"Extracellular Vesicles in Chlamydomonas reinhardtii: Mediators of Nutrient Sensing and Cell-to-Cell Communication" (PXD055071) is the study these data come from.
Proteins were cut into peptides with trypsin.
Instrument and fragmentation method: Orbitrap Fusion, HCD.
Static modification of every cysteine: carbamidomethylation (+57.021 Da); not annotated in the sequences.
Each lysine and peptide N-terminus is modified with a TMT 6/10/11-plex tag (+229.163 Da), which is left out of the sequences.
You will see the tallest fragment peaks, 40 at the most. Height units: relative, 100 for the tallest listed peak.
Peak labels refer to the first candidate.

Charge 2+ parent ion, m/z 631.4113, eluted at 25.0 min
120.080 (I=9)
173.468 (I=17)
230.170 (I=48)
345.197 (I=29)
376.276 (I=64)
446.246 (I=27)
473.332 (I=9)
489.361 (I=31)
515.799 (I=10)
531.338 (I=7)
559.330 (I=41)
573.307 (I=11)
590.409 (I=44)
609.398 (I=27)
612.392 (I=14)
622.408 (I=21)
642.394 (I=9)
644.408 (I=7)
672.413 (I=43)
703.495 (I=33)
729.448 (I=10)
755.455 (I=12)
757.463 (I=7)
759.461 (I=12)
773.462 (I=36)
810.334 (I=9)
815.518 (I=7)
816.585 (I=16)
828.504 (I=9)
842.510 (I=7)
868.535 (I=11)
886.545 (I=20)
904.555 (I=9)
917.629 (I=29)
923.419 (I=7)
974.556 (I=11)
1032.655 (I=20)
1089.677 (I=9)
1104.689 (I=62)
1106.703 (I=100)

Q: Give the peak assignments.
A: 376.276 y1, 489.361 y2, 590.409 y3, 703.495 y4, 917.629 y6, 345.197 b1, 446.246 b2, 559.330 b3, 672.413 b4, 773.462 b5, 886.545 b6, 755.455 b5-18, 868.535 b6-18, 531.338 a3, 622.408 precursor-18^2, 230.170 tag ion

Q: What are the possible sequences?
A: DTLLTIK, 0.99

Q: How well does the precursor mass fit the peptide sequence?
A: Referenced to the computed m/z of 631.4102, the error is +1.7 ppm.

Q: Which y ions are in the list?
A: y1, y2, y3, y4 and y6.

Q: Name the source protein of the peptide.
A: Uncharacterized protein (CHLRE_09g392867v5, A0A2K3DCH9), residues 2673 to 2679 (other genes whose proteins hold it: 2).